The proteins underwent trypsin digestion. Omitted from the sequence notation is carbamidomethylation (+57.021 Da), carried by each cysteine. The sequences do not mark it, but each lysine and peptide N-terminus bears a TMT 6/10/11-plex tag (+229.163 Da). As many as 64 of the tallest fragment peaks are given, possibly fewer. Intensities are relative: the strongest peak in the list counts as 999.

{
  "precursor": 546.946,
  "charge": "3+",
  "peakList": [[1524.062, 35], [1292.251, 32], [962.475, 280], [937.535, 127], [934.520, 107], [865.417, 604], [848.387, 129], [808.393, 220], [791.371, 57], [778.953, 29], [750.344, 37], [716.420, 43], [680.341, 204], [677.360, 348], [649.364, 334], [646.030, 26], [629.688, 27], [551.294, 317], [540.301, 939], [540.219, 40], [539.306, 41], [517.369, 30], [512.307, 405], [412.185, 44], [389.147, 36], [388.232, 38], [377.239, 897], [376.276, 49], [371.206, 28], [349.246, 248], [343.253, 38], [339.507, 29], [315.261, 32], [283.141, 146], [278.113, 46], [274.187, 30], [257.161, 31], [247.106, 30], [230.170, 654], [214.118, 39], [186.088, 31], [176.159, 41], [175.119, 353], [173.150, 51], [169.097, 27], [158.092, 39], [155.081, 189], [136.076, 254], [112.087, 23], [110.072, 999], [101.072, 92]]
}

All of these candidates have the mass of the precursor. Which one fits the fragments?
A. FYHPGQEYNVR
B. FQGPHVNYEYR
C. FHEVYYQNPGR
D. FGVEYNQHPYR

Chosen: A (FYHPGQEYNVR). Matched b and y ions: 11 for A, 2 for B, 2 for C and 2 for D.

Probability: 99%
Peak labels: imm. Q (101.072), imm. H (110.072), imm. R-NH3 (112.087), imm. Y (136.076), internal-PG (155.081), y1-NH3 (158.092), y1 (175.119), internal-GQ (186.088), internal-NV (214.118), whole tag (230.170), y2-NH3 (257.161), y2 (274.187), internal-YN (278.113), internal-PGQ (283.141), a1 (349.246), y3-NH3 (371.206), b1 (377.239), y3 (388.232), internal-PGQE (412.185), a2 (512.307), b2 (540.301), y4 (551.294), a3 (649.364), b3 (677.360), y5 (680.341), y6-NH3 (791.371), y6 (808.393), y7-NH3 (848.387), y7 (865.417), y8 (962.475)